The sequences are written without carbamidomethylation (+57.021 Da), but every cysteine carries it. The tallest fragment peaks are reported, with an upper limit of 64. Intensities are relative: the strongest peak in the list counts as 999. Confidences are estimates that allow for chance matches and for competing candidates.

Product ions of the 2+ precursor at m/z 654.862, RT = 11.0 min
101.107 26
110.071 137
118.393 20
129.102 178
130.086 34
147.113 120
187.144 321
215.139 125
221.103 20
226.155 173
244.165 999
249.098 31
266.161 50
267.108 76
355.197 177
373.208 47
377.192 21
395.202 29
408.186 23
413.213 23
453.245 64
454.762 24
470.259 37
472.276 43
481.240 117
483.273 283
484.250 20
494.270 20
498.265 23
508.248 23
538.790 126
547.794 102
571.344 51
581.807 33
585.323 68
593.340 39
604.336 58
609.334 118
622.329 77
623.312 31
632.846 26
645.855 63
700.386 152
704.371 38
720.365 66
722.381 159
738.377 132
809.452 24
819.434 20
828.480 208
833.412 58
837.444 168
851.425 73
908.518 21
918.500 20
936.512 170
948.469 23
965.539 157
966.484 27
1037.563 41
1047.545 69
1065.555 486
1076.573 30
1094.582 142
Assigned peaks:
101.107 imm(K)
110.071 imm(H)
129.102 y1-H2O+
130.086 y1-NH3+
147.113 y1+
187.144 a2+
215.139 b2+
226.155 y2-H2O+
244.165 y2+
249.098 int(EH-H2O)
266.161 int(HK)
267.108 int(EH)
355.197 y3-H2O+
373.208 y3+
377.192 int(EHK-H2O)
395.202 int(EHK)
453.245 a4+
472.276 y4+
481.240 b4+
483.273 y8++
494.270 int(HKEV)
538.790 y9-H2O++
547.794 y9++
571.344 y5+
581.807 b10++
604.336 y10++
609.334 b5+
645.855 precursor-H2O++
700.386 y6+
720.365 b6-H2O+
738.377 b6+
809.452 a7+
819.434 b7-H2O+
828.480 y7+
837.444 b7+
908.518 a8+
918.500 b8-H2O+
936.512 b8+
965.539 y8+
1037.563 a9+
1047.545 b9-H2O+
1065.555 b9+
1076.573 y9-H2O+
1094.582 y9+
Candidate: TLEHKEVVEPK (confidence 0.99)
Cleavages seen: 10 of 10 | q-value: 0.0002 | Precursor neutral mass: 1307.709 Da

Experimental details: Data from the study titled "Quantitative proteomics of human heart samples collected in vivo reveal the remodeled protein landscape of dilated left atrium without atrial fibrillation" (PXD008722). In terms of species, the sample is from Homo sapiens. The sample: material: right atrium biopsy; clinical group: mitral valve regurgitation; fraction: 11. Digestion: trypsin. Peptides were fragmented with HCD and the spectra were recorded on Q Exactive.